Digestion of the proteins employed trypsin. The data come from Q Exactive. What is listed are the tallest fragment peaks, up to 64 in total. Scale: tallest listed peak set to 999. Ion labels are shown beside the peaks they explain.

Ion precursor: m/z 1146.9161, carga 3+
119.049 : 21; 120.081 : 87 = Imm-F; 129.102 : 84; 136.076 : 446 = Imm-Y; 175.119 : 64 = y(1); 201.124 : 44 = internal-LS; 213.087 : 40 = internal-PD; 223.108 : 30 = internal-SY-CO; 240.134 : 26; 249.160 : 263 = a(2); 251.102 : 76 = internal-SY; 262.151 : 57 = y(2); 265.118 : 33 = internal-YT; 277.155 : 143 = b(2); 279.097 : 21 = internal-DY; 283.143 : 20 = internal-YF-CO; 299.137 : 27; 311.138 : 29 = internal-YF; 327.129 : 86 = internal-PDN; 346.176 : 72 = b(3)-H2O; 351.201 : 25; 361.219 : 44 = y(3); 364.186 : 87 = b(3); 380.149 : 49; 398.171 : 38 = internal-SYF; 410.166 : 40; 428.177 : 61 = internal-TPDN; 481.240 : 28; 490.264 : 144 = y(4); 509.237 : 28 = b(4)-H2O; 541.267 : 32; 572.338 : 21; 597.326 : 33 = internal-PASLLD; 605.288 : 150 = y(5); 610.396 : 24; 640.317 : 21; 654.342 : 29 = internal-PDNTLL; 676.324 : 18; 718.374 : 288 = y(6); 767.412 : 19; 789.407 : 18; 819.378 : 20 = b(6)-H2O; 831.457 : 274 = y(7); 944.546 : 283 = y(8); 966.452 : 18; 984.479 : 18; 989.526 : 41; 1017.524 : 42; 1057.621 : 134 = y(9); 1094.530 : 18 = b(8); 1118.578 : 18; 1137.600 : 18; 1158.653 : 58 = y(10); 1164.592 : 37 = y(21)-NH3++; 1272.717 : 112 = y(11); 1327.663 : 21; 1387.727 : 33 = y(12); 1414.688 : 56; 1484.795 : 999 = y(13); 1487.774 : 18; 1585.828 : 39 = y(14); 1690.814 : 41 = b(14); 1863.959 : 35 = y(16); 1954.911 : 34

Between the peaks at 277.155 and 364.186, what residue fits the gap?
Here the gap is 87.031, a match for serine (S) with its residue mass of 87.032.

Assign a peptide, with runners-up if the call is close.
YLSYFYEKPASLLDYTPDNTLLILDEVSR
Reliability: 99%
Could also be: -

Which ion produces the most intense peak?
The signal at m/z 1484.795 is annotated y(13): the last 13 residues (PDNTLLILDEVSR), charge 1+.

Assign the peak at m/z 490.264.
m/z 490.264 is due to y(4), that is, the last 4 residues (EVSR), charge 1+.